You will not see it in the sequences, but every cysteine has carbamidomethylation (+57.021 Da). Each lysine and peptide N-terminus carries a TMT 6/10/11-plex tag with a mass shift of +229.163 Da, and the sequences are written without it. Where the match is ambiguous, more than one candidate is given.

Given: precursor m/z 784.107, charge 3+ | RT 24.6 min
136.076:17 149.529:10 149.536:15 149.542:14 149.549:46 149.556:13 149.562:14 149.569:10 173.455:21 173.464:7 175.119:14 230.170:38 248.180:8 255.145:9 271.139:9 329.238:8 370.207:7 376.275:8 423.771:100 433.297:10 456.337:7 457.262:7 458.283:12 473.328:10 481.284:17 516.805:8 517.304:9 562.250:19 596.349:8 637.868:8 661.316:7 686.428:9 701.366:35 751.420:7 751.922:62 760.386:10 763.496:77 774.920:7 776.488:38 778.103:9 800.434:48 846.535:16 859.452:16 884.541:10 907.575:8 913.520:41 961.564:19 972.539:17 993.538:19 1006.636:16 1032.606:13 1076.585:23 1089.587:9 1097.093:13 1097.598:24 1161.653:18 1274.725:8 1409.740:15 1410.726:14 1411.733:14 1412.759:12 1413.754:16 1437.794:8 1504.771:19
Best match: VEAGDVIYIEAN(+0.98)SGAVKR (99%)
Modified residues: deamidation on N12 | Formula: C98[13C]8H174N24[15N]2O33 | Calculated monoisotopic mass: 2349.2946 Da | Bond coverage: 11 of 17 | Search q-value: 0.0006 | Protein: RuvB-like 1 (RUVBL1, Q9Y265) | Observed mass: 2349.299 Da | Stretches of unproven order: A3-D5, S13-K17
Ions assigned: 175.119 = y1 | 846.535 = y6 | 423.771 = y6 2+ | 961.564 = y7 | 481.284 = y7 2+ | 1032.606 = y8 | 516.805 = y8 2+ | 1161.653 = y9 | 1274.725 = y10 | 637.868 = y10 2+ | 1437.794 = y11 | 329.238 = b1 | 458.283 = b2 | 701.366 = b5 | 800.434 = b6 | 913.520 = b7 | 1076.585 = b8 | 1504.771 = b12 | 778.103 = parent-H2O 3+ | 136.076 = immonium Y | 230.170 = whole tag | 517.304 = y8 2+ isotope

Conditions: Species sampled: Homo sapiens. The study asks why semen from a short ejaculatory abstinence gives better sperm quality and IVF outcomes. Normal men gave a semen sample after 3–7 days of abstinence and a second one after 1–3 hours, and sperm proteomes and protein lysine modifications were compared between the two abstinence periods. Sample details: material: sperm from semen; clinical group: normal. Digestion was done with trypsin. Instrument: Orbitrap Fusion, HCD.